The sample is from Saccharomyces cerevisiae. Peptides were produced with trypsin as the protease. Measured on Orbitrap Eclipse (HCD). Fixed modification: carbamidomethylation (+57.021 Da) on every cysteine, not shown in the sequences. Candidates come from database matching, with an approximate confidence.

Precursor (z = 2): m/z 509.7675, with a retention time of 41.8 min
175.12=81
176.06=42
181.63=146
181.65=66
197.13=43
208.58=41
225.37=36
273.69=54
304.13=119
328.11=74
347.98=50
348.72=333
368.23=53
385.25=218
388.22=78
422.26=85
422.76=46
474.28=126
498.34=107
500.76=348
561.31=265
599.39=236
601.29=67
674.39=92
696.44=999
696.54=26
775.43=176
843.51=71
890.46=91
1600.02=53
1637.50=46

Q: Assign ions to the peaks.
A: 175.12 [y1+]; 474.28 [y3+]; 561.31 [y4+]; 674.39 [y5+]; 775.43 [y6+]; 388.22 [y6++]; 500.76 [prec-H2O++]

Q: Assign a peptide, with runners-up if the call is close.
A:
#1 ADGTISIWR: very likely

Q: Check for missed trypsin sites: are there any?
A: Missed cleavages: none.

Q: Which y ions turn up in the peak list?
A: y1, y3, y4, y5 and y6.

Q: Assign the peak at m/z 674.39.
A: m/z 674.39 is y5+: the last 5 residues (ISIWR), charge 1+.